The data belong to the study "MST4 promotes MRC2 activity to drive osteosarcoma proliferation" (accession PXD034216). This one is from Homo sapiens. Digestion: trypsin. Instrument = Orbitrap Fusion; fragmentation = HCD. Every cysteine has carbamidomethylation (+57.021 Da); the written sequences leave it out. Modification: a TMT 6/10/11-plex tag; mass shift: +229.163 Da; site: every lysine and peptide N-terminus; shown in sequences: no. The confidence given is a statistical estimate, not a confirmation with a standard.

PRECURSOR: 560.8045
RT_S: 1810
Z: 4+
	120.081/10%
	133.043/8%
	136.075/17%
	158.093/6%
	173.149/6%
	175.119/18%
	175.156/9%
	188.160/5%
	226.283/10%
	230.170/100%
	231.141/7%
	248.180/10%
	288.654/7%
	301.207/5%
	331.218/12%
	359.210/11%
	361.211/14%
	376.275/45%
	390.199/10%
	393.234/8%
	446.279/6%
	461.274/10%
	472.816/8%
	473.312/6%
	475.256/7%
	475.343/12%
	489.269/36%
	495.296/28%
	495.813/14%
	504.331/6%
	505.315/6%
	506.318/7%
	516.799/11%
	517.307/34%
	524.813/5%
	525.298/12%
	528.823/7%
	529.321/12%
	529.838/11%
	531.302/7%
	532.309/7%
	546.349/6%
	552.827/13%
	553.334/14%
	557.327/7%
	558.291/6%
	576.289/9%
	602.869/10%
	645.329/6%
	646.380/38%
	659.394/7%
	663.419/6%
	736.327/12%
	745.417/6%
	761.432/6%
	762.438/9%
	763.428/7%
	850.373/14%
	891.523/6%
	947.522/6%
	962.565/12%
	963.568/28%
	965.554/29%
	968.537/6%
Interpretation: CVSCNVSVDKEQK
Assignment confidence: high, 99%
Other contenders: n/a
Calculated mass: 2239.1909 Da
Mass error: -0.9 ppm
Bond coverage: 10 of 12
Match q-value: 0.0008
Protein's organism: Homo sapiens
Annotation: [(230.170, "whole tag"), (376.275, "y1"), (646.380, "y7^2"), (489.269, "b2"), (553.334, "y5^2"), (850.373, "b5"), (495.813, "y4^2"), (736.327, "b4"), (602.869, "y6^2"), (390.199, "b1"), (461.274, "a2"), (133.043, "imm C(cam)"), (659.394, "SVDK internal"), (558.291, "b3-H2O"), (504.331, "y2")]